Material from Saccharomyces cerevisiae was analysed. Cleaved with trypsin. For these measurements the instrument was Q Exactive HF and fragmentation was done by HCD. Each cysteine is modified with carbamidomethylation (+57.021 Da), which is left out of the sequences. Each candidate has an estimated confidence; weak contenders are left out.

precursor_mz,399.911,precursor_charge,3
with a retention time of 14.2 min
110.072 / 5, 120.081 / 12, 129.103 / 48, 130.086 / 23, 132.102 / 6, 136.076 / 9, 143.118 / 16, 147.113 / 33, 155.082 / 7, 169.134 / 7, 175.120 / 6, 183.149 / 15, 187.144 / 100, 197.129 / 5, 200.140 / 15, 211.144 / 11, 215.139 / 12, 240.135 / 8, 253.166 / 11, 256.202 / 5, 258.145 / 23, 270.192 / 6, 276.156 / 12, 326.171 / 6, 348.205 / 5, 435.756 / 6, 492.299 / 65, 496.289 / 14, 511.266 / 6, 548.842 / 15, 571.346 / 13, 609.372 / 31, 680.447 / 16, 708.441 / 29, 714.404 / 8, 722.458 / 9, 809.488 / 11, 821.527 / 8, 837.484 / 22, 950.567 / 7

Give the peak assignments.
147.113 is y1 | 276.156 is y2 | 714.404 is y6 | 435.756 is y7²⁺ | 492.299 is y8²⁺ | 548.842 is y9²⁺ | 215.139 is b2 | 129.103 is y1-H2O | 130.086 is y1-NH3 | 258.145 is y2-H2O | 197.129 is b2-H2O | 187.144 is a2 | 270.192 is internal LR | 496.289 is internal LRPE

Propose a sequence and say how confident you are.
TLLRPELVEK
Chance of being right: 99%
Could also be: none close

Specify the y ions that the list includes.
y1, y2, y6, y7, y8 and y9.

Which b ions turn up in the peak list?
b2.

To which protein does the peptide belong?
Clustered mitochondria protein 1 (CLU1, Q03690), residues 615 to 624.

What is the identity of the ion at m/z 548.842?
The peak at m/z 548.842 is assigned to y9²⁺, which represents the last 9 residues (LLRPELVEK), charge 2+.